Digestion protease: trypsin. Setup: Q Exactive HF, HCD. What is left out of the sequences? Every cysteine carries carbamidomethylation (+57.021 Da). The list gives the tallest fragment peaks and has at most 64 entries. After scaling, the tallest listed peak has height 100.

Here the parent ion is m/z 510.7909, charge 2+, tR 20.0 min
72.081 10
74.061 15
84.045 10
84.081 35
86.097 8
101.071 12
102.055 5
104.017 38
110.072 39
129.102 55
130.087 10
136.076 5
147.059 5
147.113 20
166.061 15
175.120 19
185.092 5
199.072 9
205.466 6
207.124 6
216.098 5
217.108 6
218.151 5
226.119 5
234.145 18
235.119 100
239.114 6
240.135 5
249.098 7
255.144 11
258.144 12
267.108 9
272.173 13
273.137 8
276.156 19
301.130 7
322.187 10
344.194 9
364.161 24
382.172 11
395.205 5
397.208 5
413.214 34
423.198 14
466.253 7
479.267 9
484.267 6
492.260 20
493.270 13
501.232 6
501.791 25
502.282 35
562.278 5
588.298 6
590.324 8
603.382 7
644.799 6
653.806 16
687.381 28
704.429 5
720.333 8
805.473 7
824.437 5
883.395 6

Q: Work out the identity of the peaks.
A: y1 +K 147.113, y5 603.382, y6 +T 704.429, y7 +T 805.473, b2 +QS 216.098, y1-H2O 129.102, y1-NH3 130.087, b2-NH3 199.072, b5-H2O 501.232, a1 101.071, Imm-T 74.061, Imm-Q-NH3 84.045, Imm-K-NH3 84.081, Imm-L/I 86.097

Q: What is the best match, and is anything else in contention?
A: {"QSTTTLNKK": 0.99}

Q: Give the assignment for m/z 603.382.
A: The peak at m/z 603.382 belongs to y5, i.e. the last 5 residues (TLNKK), charge 1+.

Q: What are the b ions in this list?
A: b2.

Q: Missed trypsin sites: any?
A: The number of missed sites is 1: after K8.

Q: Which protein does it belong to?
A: Shugoshin 2 (SGO2, Q562F6), residues 1046 to 1054.